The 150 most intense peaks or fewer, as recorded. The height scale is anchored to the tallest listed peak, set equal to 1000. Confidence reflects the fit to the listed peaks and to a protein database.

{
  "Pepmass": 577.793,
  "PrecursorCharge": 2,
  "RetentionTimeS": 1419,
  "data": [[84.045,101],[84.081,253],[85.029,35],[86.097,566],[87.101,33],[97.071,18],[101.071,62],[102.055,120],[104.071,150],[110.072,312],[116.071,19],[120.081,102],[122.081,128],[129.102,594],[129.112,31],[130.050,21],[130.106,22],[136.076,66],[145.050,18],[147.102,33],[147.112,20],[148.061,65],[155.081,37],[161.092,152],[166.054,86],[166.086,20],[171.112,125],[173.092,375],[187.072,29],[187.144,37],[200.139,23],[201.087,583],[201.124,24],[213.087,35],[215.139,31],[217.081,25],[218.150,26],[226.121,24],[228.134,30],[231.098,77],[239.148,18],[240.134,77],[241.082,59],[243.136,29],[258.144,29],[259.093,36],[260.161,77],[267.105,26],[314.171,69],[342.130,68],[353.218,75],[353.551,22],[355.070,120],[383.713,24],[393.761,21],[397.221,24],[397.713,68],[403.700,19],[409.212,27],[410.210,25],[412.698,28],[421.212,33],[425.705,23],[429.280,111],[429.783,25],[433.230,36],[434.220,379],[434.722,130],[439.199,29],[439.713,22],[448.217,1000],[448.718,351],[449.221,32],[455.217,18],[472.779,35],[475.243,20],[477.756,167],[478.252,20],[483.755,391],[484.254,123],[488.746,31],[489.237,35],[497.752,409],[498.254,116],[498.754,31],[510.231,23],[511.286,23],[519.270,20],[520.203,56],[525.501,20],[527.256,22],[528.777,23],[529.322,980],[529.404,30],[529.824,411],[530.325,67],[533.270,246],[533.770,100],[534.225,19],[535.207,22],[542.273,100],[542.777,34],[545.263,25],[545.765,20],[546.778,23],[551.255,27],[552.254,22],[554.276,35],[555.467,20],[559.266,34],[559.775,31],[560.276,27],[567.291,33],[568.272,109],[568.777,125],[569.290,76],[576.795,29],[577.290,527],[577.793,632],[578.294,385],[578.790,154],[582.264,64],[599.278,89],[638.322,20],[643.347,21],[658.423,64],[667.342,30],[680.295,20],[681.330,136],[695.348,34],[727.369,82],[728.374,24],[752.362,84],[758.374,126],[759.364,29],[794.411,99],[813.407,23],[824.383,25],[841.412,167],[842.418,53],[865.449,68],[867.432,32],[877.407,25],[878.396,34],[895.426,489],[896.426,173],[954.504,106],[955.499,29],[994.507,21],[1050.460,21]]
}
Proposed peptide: AEINKSDHVAA - firm, 99%
Modified residues: none; Formula: C48H79N15O18; Protein: Sacsin (SACS, Q9NZJ4); Protein's organism: Homo sapiens
Fragment assignments:
| m/z | ion |
|---|---|
| 84.045 | imm E-H2O |
| 84.081 | imm K-NH3 |
| 86.097 | imm L/I |
| 87.101 | imm L/I isotope |
| 102.055 | imm E |
| 110.072 | imm H |
| 161.092 | y2 |
| 171.112 | int. VA |
| 173.092 | a2 |
| 200.139 | int. IN-CO |
| 201.087 | b2 |
| 215.139 | int. EI-CO |
| 228.134 | int. IN |
| 243.136 | int. EI |
| 260.161 | y3 |
| 314.171 | b3 |
| 397.221 | y4 |
| 412.698 | y8-NH3 2+ |
| 421.212 | y8 2+ |
| 448.217 | b8 2+ |
| 448.718 | b8 2+ isotope |
| 449.221 | b8 2+ 2nd isotope |
| 477.756 | y9 2+ |
| 488.746 | b9-H2O 2+ |
| 489.237 | b9-NH3 2+ |
| 497.752 | b9 2+ |
| 498.254 | b9 2+ isotope |
| 498.754 | b9 2+ 2nd isotope |
| 533.270 | b10 2+ |
| 533.770 | b10 2+ isotope |
| 542.273 | y10 2+ |
| 542.777 | y10 2+ isotope |
| 577.793 | precursor 2+ |
| 578.294 | precursor 2+ isotope |
| 599.278 | y6 |
| 643.347 | b6 |
| 727.369 | y7 |
| 728.374 | y7 isotope |
| 758.374 | b7 |
| 824.383 | y8-NH3 |
| 841.412 | y8 |
| 842.418 | y8 isotope |
| 867.432 | a8 |
| 878.396 | b8-NH3 |
| 895.426 | b8 |
| 896.426 | b8 isotope |
| 954.504 | y9 |
| 955.499 | y9 isotope |

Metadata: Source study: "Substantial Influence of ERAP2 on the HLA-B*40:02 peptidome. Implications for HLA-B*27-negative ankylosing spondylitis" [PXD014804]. The sample was prepared from Homo sapiens. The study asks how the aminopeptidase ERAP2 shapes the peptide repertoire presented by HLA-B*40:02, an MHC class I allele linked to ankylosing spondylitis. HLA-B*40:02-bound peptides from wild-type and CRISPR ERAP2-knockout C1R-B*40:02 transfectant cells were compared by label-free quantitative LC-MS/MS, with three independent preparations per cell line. Note that the peptides were measured with no protease digestion. Fragmentation by HCD; spectra measured on Q Exactive.